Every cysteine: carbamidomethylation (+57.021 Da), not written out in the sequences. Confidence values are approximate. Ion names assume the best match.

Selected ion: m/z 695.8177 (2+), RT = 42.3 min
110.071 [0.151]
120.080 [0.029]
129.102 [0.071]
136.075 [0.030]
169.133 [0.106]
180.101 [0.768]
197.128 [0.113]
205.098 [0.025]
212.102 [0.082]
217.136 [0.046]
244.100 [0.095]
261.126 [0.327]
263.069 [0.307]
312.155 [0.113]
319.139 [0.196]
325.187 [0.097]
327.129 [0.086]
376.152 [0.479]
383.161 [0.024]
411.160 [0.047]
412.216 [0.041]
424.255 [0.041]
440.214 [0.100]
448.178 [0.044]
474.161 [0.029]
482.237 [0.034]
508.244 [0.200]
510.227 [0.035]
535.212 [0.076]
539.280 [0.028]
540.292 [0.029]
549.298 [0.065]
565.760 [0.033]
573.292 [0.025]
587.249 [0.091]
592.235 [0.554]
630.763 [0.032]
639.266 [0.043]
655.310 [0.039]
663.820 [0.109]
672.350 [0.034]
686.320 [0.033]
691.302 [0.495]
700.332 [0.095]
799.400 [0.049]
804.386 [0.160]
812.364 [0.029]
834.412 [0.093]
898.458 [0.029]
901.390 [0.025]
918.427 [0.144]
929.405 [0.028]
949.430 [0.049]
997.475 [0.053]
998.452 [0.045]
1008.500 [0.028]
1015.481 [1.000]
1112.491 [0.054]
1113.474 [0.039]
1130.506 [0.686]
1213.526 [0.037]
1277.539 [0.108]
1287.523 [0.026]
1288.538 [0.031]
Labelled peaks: 319.139 = y2 | 448.178 = y3 | 535.212 = y4 | 592.235 = y5 | 691.302 = y6 | 804.386 = y7 | 918.427 = y8 | 1015.481 = y9 | 508.244 = y9++ | 1130.506 = y10 | 565.760 = y10++ | 1277.539 = y11 | 261.126 = b2 | 376.152 = b3 | 587.249 = b5 | 700.332 = b6 | 799.400 = b7 | 997.475 = y9-H2O | 998.452 = y9-NH3 | 1112.491 = y10-H2O | 1113.474 = y10-NH3 | 630.763 = y11-NH3++ | 197.128 = b2-CH4SO | 312.155 = b3-CH4SO | 1008.500 = b10-CH4SO | 663.820 = precursor-CH4SO++ | 212.102 = int PN | 263.069 = int M(ox)D | 325.187 = int PNI | 327.129 = int DPN | 411.160 = int GSEH | 424.255 = int PNIV | 440.214 = int DPNI | 474.161 = int M(ox)DPN | 110.071 = imm H | 136.075 = imm Y
Top candidate: IM(ox)DPNIVGSEHY, probability 99%
Modifications: oxidation on M2
Molecular formula: C60H91N15O21S
Calculated monoisotopic mass: 1389.6235 Da
Share of listed intensity explained: 77%
Neutral mass: 1389.621 Da
Residues the ladder does not order: H11-Y12

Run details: This sample is of Homo sapiens origin. MS/MS fragmentation: HCD.